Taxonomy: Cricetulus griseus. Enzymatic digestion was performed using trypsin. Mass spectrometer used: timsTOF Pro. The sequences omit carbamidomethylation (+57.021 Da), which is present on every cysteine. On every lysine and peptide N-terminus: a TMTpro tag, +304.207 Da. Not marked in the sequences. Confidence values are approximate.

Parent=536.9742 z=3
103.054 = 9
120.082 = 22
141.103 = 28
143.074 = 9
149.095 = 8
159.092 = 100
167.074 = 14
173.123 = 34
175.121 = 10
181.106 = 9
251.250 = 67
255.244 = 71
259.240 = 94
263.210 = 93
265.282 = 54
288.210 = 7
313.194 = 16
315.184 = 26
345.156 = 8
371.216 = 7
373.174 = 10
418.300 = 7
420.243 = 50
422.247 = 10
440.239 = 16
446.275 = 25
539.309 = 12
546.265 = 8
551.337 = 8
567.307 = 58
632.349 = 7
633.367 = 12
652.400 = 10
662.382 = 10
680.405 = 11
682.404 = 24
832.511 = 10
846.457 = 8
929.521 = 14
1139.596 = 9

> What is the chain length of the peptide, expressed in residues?
The peptide is 11 residues long.

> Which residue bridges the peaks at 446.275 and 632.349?
Peak-to-peak difference 186.074; matches tryptophan (W), residue mass 186.079.

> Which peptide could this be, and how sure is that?
DFLPSLWASIR (prob. 99%)

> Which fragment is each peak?
120.082,Imm-F
159.092,Imm-W
175.121,y1+
345.156,WAS internal
420.243,b1+
446.275,y4+
539.309,a2+
567.307,b2+
632.349,y5+
652.400,a3+
662.382,b3-H2O+
680.405,b3+
846.457,b5-H2O+
929.521,y8+

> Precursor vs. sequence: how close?
From the calculated m/z, 536.9738, an error of +0.7 ppm follows.